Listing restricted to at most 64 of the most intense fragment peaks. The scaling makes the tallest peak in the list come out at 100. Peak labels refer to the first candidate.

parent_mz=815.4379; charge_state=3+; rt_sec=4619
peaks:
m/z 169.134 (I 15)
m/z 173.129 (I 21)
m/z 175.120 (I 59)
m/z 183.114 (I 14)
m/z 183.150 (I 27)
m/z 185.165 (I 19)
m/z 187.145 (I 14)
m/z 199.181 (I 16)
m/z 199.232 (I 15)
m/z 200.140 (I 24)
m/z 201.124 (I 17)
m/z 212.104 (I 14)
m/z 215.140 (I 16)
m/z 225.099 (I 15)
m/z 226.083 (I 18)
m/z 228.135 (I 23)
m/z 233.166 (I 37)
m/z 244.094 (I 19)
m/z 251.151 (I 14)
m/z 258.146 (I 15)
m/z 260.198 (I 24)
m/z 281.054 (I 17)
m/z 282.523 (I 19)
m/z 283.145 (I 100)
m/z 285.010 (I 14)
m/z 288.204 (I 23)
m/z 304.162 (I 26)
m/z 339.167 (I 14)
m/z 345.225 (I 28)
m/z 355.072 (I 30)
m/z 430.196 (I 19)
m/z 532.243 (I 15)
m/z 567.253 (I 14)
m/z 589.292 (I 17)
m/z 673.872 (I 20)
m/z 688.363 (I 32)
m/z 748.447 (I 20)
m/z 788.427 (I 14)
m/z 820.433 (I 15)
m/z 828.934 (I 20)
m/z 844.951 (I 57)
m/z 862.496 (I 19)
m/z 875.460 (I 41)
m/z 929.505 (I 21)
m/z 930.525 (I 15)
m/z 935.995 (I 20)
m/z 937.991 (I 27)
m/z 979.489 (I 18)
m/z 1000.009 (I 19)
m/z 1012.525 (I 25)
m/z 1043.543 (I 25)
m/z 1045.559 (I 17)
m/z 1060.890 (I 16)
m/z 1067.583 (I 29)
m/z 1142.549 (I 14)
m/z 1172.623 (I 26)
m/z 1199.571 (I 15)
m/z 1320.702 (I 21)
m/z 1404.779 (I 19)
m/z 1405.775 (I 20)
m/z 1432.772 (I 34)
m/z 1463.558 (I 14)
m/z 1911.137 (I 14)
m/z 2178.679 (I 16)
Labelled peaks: {"y2": 260.198, "y6": 788.427, "y7": 875.460, "y8": 1012.525, "y18^2": 1067.583, "b8": 930.525, "b10": 1172.623, "b12": 1432.772, "b14^2": 828.934, "b17^2": 1000.009, "b14-NH3^2": 820.433, "a2": 283.145, "a12": 1404.779, "int(SVNE)": 430.196, "a12 M+1": 1405.775}
Rank 1: YFPGRPLVQNFLHSVNEWLK
Estimated probability: 90%
Alternative assignments: n/a
PTMs: none
Monoisotopic mass: 2443.2801 Da
Matched intensity: 29%
Cleavages seen: 8 of 19
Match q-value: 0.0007
Protein match: Sulfhydryl oxidase 1 (QSOX1, O00391)
Position in protein: 340-359
Measured neutral mass: 2443.292 Da
Order not shown by the fragments: Y1-F2, P3-V8, Q9-N10, F11-L12, V15-E17, L19-K20

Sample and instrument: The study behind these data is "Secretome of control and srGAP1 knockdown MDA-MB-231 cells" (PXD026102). Sample species: Homo sapiens. The sample: strain: MDA-MB-231; material: conditioned medium (secretome); health: breast cancer; time: 48 h conditioning. Digestion enzyme: trypsin. The peptides were measured on Q Exactive HF.